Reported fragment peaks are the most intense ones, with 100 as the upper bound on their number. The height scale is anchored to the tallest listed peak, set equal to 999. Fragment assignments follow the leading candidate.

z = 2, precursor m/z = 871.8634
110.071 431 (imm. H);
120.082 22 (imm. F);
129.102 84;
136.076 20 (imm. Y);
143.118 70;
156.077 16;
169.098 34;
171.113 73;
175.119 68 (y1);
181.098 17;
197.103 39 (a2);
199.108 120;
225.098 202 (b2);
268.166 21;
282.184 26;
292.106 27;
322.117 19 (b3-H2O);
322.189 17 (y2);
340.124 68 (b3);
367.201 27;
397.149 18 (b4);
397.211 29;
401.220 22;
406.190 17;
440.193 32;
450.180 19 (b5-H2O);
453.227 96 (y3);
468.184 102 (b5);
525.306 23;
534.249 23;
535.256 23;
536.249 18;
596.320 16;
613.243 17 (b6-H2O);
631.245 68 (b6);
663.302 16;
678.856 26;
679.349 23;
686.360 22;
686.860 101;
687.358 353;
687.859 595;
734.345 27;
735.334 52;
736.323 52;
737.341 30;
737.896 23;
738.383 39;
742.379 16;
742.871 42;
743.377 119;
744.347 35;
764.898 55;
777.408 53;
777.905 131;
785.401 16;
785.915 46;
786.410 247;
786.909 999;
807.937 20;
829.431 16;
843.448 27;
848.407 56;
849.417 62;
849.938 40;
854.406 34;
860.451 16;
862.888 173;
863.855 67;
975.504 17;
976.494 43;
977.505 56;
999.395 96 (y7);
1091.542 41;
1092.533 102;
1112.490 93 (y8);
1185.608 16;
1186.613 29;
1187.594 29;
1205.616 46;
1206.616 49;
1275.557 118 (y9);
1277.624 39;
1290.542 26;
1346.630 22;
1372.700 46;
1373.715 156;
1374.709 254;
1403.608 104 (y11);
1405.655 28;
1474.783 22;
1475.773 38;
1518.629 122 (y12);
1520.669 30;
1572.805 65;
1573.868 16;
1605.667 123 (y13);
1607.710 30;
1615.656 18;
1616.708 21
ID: HSDGAYLEC(+71.04)QDMFR
Estimated probability: 0.70
Measured neutral mass: 1741.712 Da

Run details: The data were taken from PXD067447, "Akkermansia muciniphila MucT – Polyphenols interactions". Species: Akkermansia muciniphila ATCC BAA-835. Recorded for this sample: strain: MucT (ATCC BAA-835); material: cells; medium: basal medium; treatment: vehicle control; time: 21 h. The protease here was trypsin. Recorded with HCD fragmentation (instrument: Orbitrap Exploris 480).